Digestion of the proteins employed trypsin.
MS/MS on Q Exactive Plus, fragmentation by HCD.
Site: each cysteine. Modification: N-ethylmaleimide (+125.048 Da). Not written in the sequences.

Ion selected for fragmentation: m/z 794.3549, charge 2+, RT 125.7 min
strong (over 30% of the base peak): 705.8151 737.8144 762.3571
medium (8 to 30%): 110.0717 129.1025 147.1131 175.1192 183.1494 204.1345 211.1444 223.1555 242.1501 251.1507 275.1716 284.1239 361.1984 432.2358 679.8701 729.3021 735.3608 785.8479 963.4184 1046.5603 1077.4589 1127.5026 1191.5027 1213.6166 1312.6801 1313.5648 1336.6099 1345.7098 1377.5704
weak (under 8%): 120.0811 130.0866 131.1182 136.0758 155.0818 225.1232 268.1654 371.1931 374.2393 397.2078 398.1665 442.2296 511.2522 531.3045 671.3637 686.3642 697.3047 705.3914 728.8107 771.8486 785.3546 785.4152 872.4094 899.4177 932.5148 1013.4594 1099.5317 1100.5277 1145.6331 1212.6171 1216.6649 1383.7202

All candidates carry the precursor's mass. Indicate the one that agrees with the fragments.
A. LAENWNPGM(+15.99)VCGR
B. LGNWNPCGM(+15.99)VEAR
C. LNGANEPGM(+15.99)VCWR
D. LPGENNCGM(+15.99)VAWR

Selected: D, LPGENNCGM(+15.99)VAWR. Ion matches (b and y): 2 for A, 2 for B, 3 for C and 14 for D.

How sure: 99%
Annotation: y(12)^2 at 737.8144, precursor-CH4SO^2 at 762.3571, y(12)-CH4SO^2 at 705.8151, y(2) at 361.1984, y(1) at 175.1192, y(11) at 1377.5704, y(3) at 432.2358, a(2) at 183.1494, y(11)-CH4SO at 1313.5648, int. PGE at 284.1239, b(2) at 211.1444, y(6) at 735.3608, y(9) at 1191.5027, y(12)-NH3^2 at 729.3021, precursor-NH3^2 at 785.8479, y(8) at 1077.4589, y(9)-CH4SO at 1127.5026, y(7) at 963.4184, b(4) at 397.2078, y(8)-CH4SO at 1013.4594, y(4) at 531.3045, y(6)-CH4SO at 671.3637, int. PGEN at 398.1665, b(3) at 268.1654, y(12)-H2O^2 at 728.8107, y(7)-CH4SO at 899.4177, b(5) at 511.2522, precursor-H2O^2 at 785.3546
Probable co-eluting peptide: LQEAVNNITNTLTR, charge 2, m/z 793.93; its peaks: b(2) at 242.1501, b(3) at 371.1931, b(4) at 442.2296, y(6) at 705.3914, y(8) at 932.5148, y(9) at 1046.5603, y(10) at 1145.6331, y(11) at 1216.6649, y(12) at 1345.7098